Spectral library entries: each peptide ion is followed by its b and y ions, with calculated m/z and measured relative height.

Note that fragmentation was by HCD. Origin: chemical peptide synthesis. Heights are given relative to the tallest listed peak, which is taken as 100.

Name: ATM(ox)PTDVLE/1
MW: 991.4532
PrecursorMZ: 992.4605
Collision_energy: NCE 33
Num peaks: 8
173.092 3 b2
261.145 18 y2
320.127 47 b3
518.228 6 b5
633.255 31 b6
673.340 100 y6
732.323 35 b7
845.407 8 b8

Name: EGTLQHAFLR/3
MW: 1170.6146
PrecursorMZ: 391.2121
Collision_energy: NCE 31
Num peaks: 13
175.119 34 y1
187.071 2 b2
288.203 20 y2
322.187 58 y5 2+
386.217 8 y6 2+
435.271 48 y3
442.759 17 y7 2+
493.283 2 y8 2+
506.309 100 y4
521.793 4 y9 2+
643.367 53 y5
771.426 15 y6
884.510 2 y7

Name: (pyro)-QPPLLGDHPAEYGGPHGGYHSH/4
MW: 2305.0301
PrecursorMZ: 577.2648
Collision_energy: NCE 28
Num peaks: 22
156.077 26 y1
209.092 49 b2
243.109 12 y2
306.145 22 b3
419.229 34 b4
474.707 2 y9 2+
489.213 13 y14 3+
532.313 8 b5
534.899 9 y15 3+
573.242 5 y16 3+
584.750 8 y11 2+
592.249 100 y17 3+
629.943 84 y18 3+
649.271 7 y12 2+
657.274 9 y6
667.638 27 y19 3+
684.789 7 y13 2+
699.989 87 y20 3+
733.316 56 y14 2+
801.845 4 y15 2+
887.869 6 y17 2+
944.411 9 y18 2+